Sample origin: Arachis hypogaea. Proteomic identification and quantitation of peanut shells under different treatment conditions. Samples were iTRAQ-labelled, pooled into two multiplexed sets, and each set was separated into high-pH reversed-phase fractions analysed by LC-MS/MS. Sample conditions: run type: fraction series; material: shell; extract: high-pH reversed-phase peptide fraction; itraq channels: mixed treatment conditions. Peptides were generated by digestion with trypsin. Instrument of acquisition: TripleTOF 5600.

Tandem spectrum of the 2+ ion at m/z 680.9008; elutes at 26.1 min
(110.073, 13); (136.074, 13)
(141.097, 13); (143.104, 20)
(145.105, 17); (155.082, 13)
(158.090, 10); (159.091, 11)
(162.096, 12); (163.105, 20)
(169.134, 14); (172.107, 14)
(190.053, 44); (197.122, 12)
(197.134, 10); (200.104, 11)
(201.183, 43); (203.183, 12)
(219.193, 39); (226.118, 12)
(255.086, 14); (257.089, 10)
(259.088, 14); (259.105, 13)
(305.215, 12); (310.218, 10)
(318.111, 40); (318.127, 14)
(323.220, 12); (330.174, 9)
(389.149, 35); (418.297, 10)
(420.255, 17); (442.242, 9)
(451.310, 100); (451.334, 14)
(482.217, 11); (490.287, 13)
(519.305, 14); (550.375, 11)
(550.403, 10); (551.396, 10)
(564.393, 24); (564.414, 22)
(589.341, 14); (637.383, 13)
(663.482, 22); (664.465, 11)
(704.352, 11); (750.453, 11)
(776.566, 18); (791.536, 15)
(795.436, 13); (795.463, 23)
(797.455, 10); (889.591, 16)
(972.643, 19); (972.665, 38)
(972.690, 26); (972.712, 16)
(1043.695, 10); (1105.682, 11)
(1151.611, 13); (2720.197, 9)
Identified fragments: 451.310 [y1 +K[+304.2054]], 564.393 [y2 +L], 663.482 [y3 +V], 776.566 [y4 +L], 972.665 [y6 +PV], 1043.695 [y7 +A], 190.053 [b1 +[+42.0106]-M[+15.9949]], 318.111 [b2 +Q], 389.149 [b3 +A]
Matches: {"[+42.0106]-M[+15.9949]QAPVLVLK[+304.2054]": "99%"}
Mods: acetylation on the N-terminus, oxidation on M1 and an iTRAQ 8-plex tag on K9
Formula: C55[13C]7H109N14[15N]O16S
Precursor error: -17.0 ppm
Cleavages seen: 7 of 8
Measured neutral mass: 1359.787 Da